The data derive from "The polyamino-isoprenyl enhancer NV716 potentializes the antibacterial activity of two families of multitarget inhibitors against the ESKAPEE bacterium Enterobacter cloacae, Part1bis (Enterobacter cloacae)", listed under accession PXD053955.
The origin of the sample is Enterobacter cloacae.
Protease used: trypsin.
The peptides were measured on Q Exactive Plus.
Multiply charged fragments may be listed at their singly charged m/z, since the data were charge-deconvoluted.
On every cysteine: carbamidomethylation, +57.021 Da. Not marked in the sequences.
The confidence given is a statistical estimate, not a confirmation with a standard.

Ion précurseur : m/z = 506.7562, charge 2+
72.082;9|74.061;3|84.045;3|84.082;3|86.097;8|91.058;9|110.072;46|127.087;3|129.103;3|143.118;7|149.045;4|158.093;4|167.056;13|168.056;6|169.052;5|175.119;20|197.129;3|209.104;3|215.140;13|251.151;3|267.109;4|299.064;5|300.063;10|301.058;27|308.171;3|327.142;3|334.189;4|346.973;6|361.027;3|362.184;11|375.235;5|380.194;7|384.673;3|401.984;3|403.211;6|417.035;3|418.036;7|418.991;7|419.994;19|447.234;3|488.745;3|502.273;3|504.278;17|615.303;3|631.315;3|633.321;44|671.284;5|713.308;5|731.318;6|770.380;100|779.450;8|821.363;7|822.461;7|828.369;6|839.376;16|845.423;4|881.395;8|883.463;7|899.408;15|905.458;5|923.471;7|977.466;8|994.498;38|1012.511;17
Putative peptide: ELHEETVR
Confidence in the match: very high
Calculated mass: 1011.4985 Da
Error: -0.7 ppm
Matched intensity: 49%
Bonds covered: 6 of 7
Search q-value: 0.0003
Measured neutral mass: 1011.498 Da
Fragment annotation: 72.08 immonium V, 74.06 immonium T, 84.05 immonium E-H2O, 86.10 immonium L/I, 110.07 immonium H, 158.09 y1-NH3, 175.12 y1, 215.14 a2, 251.15 int(LH), 267.11 int(HE), 362.18 b3-H2O, 375.24 y3, 380.19 b3, 504.28 y4, 633.32 y5, 770.38 y6, 883.46 y7, 1012.51 precursor